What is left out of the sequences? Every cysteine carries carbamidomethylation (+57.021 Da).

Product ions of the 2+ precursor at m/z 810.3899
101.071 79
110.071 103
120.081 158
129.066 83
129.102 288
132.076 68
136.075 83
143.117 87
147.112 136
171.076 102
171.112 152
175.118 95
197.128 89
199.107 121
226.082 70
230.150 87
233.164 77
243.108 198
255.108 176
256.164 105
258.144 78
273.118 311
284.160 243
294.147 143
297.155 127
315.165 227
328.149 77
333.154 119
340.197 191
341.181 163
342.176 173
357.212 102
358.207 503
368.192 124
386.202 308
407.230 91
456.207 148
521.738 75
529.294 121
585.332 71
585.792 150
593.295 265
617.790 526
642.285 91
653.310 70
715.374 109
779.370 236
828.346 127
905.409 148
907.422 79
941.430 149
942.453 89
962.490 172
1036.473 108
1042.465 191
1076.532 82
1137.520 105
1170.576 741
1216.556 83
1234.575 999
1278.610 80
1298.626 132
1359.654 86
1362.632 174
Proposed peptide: SGIGAPTEQWGEIM(ox)K 99%
Formula: C70H110N18O24S | Protein: Uncharacterized protein LOC116290039 (LOC116290039, A0A6P8H8X8) | Protein positions: 56-70 | Neutral mass: 1618.765 Da | Order not shown by the fragments: S1-I3, E8-Q9, G11-E12
Matched peaks: 101.071: immonium Q, 129.102: y1-H2O, 147.112: y1, 230.150: a3, 258.144: b3, 294.147: y2, 297.155: b4-H2O, 315.165: b4, 328.149: internal-PTE, 358.207: a5, 368.192: b5-H2O, 386.202: b5, 407.230: y3, 456.207: internal-PTEQ, 529.294: y5-CH4SO, 585.792: y10-CH4SO(2+), 593.295: y5, 617.790: y10(2+), 642.285: internal-PTEQW, 653.310: y11(2+), 715.374: y6-CH4SO, 779.370: y6, 1036.473: y8, 1137.520: y9, 1170.576: y10-CH4SO, 1216.556: y10-H2O, 1234.575: y10, 1298.626: y12-CH4SO, 1362.632: y12

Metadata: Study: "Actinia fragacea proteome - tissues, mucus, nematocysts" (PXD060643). The sample is from Actinia fragacea. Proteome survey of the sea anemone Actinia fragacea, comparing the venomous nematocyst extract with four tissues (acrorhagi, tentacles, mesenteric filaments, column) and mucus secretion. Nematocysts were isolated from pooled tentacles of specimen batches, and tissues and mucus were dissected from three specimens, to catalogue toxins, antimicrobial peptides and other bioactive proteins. Recorded for this sample: material: nematocysts; extract: SDT buffer protein extract, trypsin digest. The peptides result from digestion with trypsin. Data acquired on Q Exactive HF.